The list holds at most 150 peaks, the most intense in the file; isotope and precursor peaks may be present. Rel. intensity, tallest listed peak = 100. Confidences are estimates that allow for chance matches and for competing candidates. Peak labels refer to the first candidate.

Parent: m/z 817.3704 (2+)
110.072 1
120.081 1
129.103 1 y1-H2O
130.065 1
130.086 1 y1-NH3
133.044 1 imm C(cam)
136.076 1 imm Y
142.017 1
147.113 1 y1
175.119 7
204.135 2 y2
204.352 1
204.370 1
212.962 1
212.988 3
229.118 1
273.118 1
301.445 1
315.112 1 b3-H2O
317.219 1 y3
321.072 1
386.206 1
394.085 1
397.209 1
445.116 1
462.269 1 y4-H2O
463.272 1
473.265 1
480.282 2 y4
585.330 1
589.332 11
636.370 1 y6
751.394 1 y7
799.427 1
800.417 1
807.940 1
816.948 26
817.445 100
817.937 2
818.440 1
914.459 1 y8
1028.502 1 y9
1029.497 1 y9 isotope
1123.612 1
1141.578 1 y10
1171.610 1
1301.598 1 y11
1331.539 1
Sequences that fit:
#1 ATC[Carbamidomethyl]C[Carbamidomethyl]LNYN[Deamidated]GVYIGK [high]
Modified residues: carbamidomethylation on C3, carbamidomethylation on C4 and deamidation on N8 | Mass error: -0.8 ppm | Share of listed intensity explained: 9% | Cleavages seen: 10 of 13 | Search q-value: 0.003 | Source protein: Endonuclease domain-containing 1 protein (LOC137496108, A0AB32TUK4) | Protein positions: 248-261 | Order taken from the database: A1-C3, G9-V10

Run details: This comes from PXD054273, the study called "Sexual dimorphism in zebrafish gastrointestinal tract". Source organism: Danio rerio. Conditions of this sample: material: gastrointestinal tract. Protease for the digest: trypsin. Mass spectrometer Q Exactive HF, fragmentation HCD.